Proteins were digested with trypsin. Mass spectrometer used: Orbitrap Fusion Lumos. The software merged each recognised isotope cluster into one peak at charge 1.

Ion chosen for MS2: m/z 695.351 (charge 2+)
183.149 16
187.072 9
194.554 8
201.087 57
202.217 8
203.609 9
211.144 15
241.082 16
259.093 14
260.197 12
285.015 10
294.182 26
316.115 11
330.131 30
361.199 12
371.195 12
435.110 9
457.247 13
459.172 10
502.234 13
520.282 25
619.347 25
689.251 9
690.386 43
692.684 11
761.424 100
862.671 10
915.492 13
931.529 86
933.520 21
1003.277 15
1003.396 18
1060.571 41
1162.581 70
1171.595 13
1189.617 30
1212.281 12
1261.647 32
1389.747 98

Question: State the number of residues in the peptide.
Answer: 13 residues long.

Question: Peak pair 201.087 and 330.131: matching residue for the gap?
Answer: The interval measures 129.044 and matches glutamate (E), residue mass 129.043.

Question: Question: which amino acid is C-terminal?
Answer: K (lysine).

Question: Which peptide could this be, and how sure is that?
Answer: AEEEGIAAVEMLK (confidence 99%)

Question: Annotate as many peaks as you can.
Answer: {"y7": 761.424, "y9": 931.529, "b2": 201.087, "y6": 690.386, "y10": 1060.571, "b3": 330.131, "y11": 1189.617, "y4": 520.282, "y5": 619.347, "internal-EE-H2O": 241.082, "internal-EE": 259.093, "y11-H2O": 1171.595, "y2": 260.197, "internal-EGIA": 371.195, "internal-EEG": 316.115, "b4": 459.172, "internal-EG": 187.072}

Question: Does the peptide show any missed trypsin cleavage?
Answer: Missed sites: 0.

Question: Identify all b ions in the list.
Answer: b2, b3 and b4.

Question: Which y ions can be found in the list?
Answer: y2, y4, y5, y6, y7, y9, y10 and y11.

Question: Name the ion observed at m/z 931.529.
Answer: m/z 931.529 = y9; the last 9 residues (GIAAVEMLK), charge 1+.